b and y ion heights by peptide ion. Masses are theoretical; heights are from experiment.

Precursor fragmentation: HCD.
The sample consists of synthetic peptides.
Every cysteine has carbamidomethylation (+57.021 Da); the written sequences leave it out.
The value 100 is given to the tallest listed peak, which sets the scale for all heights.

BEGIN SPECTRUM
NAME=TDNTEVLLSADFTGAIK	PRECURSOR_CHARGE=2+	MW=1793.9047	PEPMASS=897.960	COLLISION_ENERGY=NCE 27
Mass Intensity label
147.113 8 y1
217.082 11 b2
260.197 12 y2
331.125 15 b3
432.173 13 b4
489.303 11 y5
561.215 27 b5
636.372 16 y6
660.284 18 b6
751.398 14 y7
773.368 15 b7
822.436 40 y8
886.452 6 b8
909.468 100 y9
1022.552 91 y10
1135.636 91 y11
1234.704 45 y12
1363.747 14 y13
1464.794 6 y14
1578.837 7 y15
END SPECTRUM

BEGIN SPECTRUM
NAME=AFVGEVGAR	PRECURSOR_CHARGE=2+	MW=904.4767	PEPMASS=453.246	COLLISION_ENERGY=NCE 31
Mass Intensity label
175.119 5 y1
219.113 50 b2
246.156 1 y2
294.659 1 y6++
303.178 10 y3
318.181 2 b3
344.193 2 y7++
375.203 1 b4
402.246 20 y4
417.727 1 y8++
504.245 1 b5
531.289 10 y5
588.310 100 y6
603.314 1 b6
687.378 74 y7
834.447 1 y8
END SPECTRUM

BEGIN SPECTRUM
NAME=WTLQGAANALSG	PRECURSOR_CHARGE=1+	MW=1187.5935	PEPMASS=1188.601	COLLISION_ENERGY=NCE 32
Mass Intensity label
163.071 5 y2
276.155 8 y3
288.134 100 b2
401.218 26 b3
529.277 60 b4
532.273 4 y6
586.298 33 b5
603.310 6 y7
657.336 59 b6
660.331 13 y8
728.373 45 b7
788.390 11 y9
842.416 32 b8
913.453 93 b9
1026.537 11 b10
END SPECTRUM

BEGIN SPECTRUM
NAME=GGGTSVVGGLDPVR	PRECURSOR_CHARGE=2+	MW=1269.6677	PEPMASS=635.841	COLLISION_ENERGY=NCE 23
Mass Intensity label
115.050 1 b2
172.072 1 b3
175.119 3 y1
273.119 12 b4
274.187 1 y2
360.151 7 b5
371.240 26 y3
406.735 2 y8++
456.269 1 y9++
459.220 23 b6
486.267 13 y4
499.785 2 y10++
550.309 2 y11++
558.288 20 b7
578.820 2 y12++
599.351 5 y5
607.330 1 y13++
615.310 5 b8
656.373 22 y6
672.331 1 b9
713.394 100 y7
785.415 3 b10
812.462 85 y8
900.442 5 b11
911.531 14 y9
998.563 14 y10
1096.563 1 b13
1099.611 1 y11
END SPECTRUM

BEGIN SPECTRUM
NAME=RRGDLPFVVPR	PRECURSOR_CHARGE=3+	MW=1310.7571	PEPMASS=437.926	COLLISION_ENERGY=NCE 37
Mass Intensity label
157.108 2 b2++
175.119 11 y1
185.619 1 b3++
243.133 100 b4++
272.172 18 y2
299.675 6 b5++
313.210 2 b2
348.201 5 b6++
357.719 2 y6++
371.240 8 y3
421.735 14 b7++
470.309 18 y4
471.269 6 b8++
471.774 4 y8++
485.258 2 b4
520.804 2 b9++
598.342 2 b5
617.377 20 y5
714.430 17 y6
827.514 13 y7
842.463 3 b7
941.532 1 b8
942.541 1 y8
END SPECTRUM